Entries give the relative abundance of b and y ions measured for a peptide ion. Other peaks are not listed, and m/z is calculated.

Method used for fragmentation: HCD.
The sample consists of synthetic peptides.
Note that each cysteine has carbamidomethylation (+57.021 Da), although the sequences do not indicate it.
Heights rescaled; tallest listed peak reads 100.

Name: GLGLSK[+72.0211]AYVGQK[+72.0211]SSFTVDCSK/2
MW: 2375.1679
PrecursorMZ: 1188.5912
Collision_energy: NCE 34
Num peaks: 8
147.113 30 y1
171.113 65 b2
228.134 100 b3
234.145 50 y2
341.218 30 b4
428.250 33 b5
628.366 33 b6
699.404 24 b7

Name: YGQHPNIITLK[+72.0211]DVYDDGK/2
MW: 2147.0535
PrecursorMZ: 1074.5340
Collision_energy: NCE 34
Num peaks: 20
147.113 29 y1
204.134 100 y2
319.161 90 y3
349.151 28 b3
434.188 68 y4
486.210 100 b4
597.251 72 y5
696.320 50 y6
697.305 35 b6
810.389 48 b7
811.347 28 y7
923.473 40 b8
1011.463 50 y8
1024.521 18 b9
1124.547 32 y9
1137.605 30 b10
1225.595 40 y10
1338.679 30 y11
1452.748 42 b12
1662.859 46 y14

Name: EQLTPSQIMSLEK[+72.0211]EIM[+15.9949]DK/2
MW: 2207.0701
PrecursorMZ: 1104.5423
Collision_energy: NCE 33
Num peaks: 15
147.113 16 y1
258.108 100 b2
262.140 11 y2
371.193 33 b3
409.175 30 y3
472.240 16 b4
522.259 29 y4
651.302 20 y5
851.418 20 y6
980.461 21 y7
1093.545 25 y8
1180.577 33 y9
1311.617 43 y10
1424.701 10 y11
1736.844 34 y14

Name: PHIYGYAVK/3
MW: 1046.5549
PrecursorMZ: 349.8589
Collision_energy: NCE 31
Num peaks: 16
118.063 4 b2²⁺
147.113 79 y1
159.113 3 y3²⁺
235.119 100 b2
240.644 4 y4²⁺
246.181 34 y2
317.218 48 y3
348.203 30 b3
366.179 3 b6²⁺
451.232 1 b8²⁺
480.282 12 y4
537.303 29 y5
568.288 22 b5
700.366 4 y6
731.351 5 b6
802.388 2 b7

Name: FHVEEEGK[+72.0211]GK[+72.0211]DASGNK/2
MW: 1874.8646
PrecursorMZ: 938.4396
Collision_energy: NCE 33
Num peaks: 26
147.113 6 y1
261.156 3 y2
285.135 100 b2
318.177 8 y3
384.203 37 b3
405.209 12 y4
476.246 18 y5
513.246 11 b4
591.273 13 y6
642.288 7 b5
771.331 6 b6
791.389 4 y7
828.352 3 b7
848.411 25 y8
864.905 10 y15²⁺
1028.468 9 b8
1048.527 5 y9
1085.490 3 b9
1105.548 19 y10
1234.591 12 y11
1285.606 4 b10
1363.634 10 y12
1400.633 5 b11
1471.670 3 b12
1492.676 25 y13
1591.745 30 y14

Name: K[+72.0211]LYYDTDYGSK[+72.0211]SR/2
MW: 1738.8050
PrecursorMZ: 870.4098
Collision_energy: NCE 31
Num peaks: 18
175.119 22 y1
262.151 13 y2
314.207 100 b2
462.267 7 y3
477.271 86 b3
549.299 5 y4
606.321 39 y5
632.278 1 y10²⁺
755.361 2 b5
769.384 55 y6
783.354 1 b12²⁺
884.411 23 y7
971.436 5 b7
985.458 48 y8
1100.485 59 y9
1263.549 69 y10
1426.612 93 y11
1539.696 7 y12

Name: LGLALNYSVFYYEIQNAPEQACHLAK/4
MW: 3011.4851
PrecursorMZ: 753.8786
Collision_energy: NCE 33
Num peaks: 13
147.113 35 y1
171.113 18 b2
218.150 9 y2
284.197 32 b3
355.234 15 b4
527.261 42 y9²⁺
740.372 21 y13²⁺
886.425 11 y15²⁺
1053.515 100 y9
1078.593 15 b10
1124.552 23 y10
1238.595 29 y11
1241.656 14 b11

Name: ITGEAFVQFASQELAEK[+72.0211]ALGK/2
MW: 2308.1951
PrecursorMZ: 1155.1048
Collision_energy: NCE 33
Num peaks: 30
147.113 15 y1
204.134 66 y2
215.139 41 b2
272.160 17 b3
317.218 60 y3
388.255 80 y4
401.203 62 b4
472.240 50 b5
588.372 95 y5
619.309 46 b6
717.414 69 y6
718.377 15 b7
732.391 2 y13²⁺
788.451 81 y7
846.436 15 b8
901.535 47 y8
993.504 9 b9
1030.578 46 y9
1064.541 5 b10
1151.573 3 b11
1158.636 24 y10
1245.668 92 y11
1316.706 100 y12
1408.674 4 b13
1463.774 93 y13
1521.758 4 b14
1591.833 64 y14
1690.901 31 y15
1837.969 14 y16
1909.007 4 y17

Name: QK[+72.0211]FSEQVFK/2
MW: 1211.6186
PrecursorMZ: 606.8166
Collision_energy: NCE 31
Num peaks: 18
147.113 76 y1
261.158 4 y4²⁺
282.145 1 b4²⁺
294.181 100 y2
329.182 26 b2
393.250 21 y3
442.729 1 y7²⁺
460.230 22 b7²⁺
476.250 8 b3
521.308 11 y4
563.282 4 b4
650.351 5 y5
692.325 2 b5
737.383 35 y6
820.384 3 b6
884.451 29 y7
1066.520 2 b8
1084.567 1 y8

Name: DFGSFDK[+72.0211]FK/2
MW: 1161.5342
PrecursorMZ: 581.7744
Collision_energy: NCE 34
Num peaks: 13
147.113 12 y1
263.103 31 b2
294.181 15 y2
320.124 10 b3
378.700 2 y5²⁺
407.156 5 b4
494.297 20 y3
524.261 1 y8²⁺
554.225 2 b5
609.324 22 y4
756.393 27 y5
843.425 22 y6
900.446 100 y7

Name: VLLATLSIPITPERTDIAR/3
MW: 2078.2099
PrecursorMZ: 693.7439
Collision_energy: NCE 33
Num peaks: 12
175.119 55 y1
213.160 51 b2
326.244 15 b3
359.240 32 y3
634.852 95 y11²⁺
691.394 16 y12²⁺
734.910 63 y13²⁺
791.452 39 y14²⁺
841.975 75 y15²⁺
877.494 100 y16²⁺
934.036 71 y17²⁺
1268.696 15 y11

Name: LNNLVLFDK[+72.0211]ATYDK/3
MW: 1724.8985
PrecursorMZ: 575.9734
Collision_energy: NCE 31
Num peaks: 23
147.113 57 y1
228.134 64 b2
262.140 76 y2
342.177 88 b3
399.206 29 y6²⁺
425.203 58 y3
455.261 66 b4
456.719 3 y7²⁺
526.251 62 y4
530.253 16 y8²⁺
554.330 41 b5
586.795 9 y9²⁺
597.288 80 y5
667.414 12 b6
790.404 3 b13²⁺
797.404 70 y6
814.482 4 b7
912.431 100 y7
1059.499 20 y8
1129.625 3 b9
1172.583 6 y9
1271.652 2 y10
1301.710 4 b11

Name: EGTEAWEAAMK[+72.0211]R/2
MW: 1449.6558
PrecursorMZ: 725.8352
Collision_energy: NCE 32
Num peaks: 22
175.119 40 y1
187.071 9 b2
288.119 15 b3
375.235 14 y2
417.162 4 b4
482.239 1 y7²⁺
488.199 5 b5
506.276 19 y3
577.313 35 y4
582.279 1 y9²⁺
632.803 2 y10²⁺
648.350 76 y5
674.278 3 b6
777.392 87 y6
803.321 2 b7
874.358 1 b8
945.395 4 b9
963.472 100 y7
1034.509 41 y8
1163.551 15 y9
1264.599 2 y10
1321.620 1 y11

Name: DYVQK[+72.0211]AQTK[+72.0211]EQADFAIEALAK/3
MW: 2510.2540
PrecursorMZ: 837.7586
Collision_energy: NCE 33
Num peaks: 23
147.113 18 y1
218.150 29 y2
279.098 100 b2
331.234 18 y3
378.166 34 b3
402.271 37 y4
506.225 17 b4
531.314 37 y5
644.398 36 y6
706.341 39 b5
715.435 50 y7
732.354 4 b11²⁺
777.378 28 b6
862.503 38 y8
905.436 9 b7
977.530 70 y9
1006.484 16 b8
1048.567 61 y10
1176.626 37 y11
1305.668 33 y12
1335.643 4 b10
1505.785 6 y13
1606.832 9 y14